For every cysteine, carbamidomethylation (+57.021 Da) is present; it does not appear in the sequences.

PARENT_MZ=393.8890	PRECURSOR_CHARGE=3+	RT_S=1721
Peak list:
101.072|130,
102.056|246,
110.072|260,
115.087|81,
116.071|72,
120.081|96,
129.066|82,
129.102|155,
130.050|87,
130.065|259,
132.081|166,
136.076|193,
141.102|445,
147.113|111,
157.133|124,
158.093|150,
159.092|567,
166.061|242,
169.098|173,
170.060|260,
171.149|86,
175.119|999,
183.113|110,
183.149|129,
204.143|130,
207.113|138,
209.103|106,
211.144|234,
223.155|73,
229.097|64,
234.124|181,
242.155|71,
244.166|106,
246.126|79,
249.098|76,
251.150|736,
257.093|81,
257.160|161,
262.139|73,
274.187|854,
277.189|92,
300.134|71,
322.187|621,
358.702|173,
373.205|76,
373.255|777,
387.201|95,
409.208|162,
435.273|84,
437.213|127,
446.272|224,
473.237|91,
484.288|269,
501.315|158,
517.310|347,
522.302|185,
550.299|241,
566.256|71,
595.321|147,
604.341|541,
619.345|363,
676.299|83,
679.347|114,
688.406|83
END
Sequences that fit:
- IHALDEQVVR 0.99
PTMs: none; Theoretical neutral mass: 1178.6408 Da; Mass error: +3.7 ppm; Share of listed intensity explained: 46%; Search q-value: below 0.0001; Source protein: Flagellar-associated protein 59 (FAP59, A0A0A1H1F6); Position in protein: 447-456; Protein's organism: Chlamydomonas reinhardtii; Stretches of unproven order: I1-H2
Annotated peaks: imm(Q) = 101.072 | imm(E) = 102.056 | imm(H) = 110.072 | y1-NH3 = 158.093 | y1 = 175.119 | internal-HA = 209.103 | a2 = 223.155 | b2 = 251.150 | y2-NH3 = 257.160 | y2 = 274.187 | b3 = 322.187 | y3 = 373.255 | b4 = 435.273 | internal-HALD = 437.213 | y4-NH3 = 484.288 | y4 = 501.315 | a5 = 522.302 | b5 = 550.299 | b6 = 679.347

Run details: This sample is of Chlamydomonas reinhardtii origin. The peptides result from digestion with trypsin. MS/MS on Q Exactive HF, fragmentation by HCD.